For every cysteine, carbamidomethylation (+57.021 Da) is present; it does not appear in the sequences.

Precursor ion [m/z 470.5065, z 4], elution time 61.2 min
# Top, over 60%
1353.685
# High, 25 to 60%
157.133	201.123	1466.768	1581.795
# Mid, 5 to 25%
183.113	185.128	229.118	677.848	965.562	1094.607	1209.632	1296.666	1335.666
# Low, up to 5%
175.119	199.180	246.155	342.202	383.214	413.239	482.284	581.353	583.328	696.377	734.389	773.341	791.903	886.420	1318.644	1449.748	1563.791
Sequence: ALLDLGSDELRDVVHAR (firm)
Formula: C80H135N25O27 | Calculated mass: 1877.9959 Da | Error: +0.5 ppm | Protein: 40S ribosomal protein S15 (SMACR_00248, A0A8S9A7A4) | Position in protein: 31-47 | Organism: Sordaria macrospora | Termini: one end was not made by the enzyme | Order not fixed by the main ion series: A1-L2, L10-R11
Peak identities:
ion	m/z
y12	1353.685
y13	1466.768
y14	1581.795
a2	157.133
internal LD-CO	201.123
y11	1296.666
y9	1094.607
b2	185.128
y10	1209.632
internal LD	229.118
y8	965.562
y12-H2O	1335.666
y1	175.119
y5	581.353
y14-H2O	1563.791
y3	383.214
y13-NH3	1449.748
y6	696.377
y4	482.284
y2	246.155
internal LLD	342.202
b4	413.239

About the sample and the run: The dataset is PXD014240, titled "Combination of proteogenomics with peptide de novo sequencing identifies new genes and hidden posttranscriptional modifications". The sample under study is from Sordaria macrospora. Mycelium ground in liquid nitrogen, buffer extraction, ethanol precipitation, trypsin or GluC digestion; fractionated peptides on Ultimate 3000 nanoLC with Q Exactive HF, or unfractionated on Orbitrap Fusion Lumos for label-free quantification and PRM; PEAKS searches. Digestion: trypsin.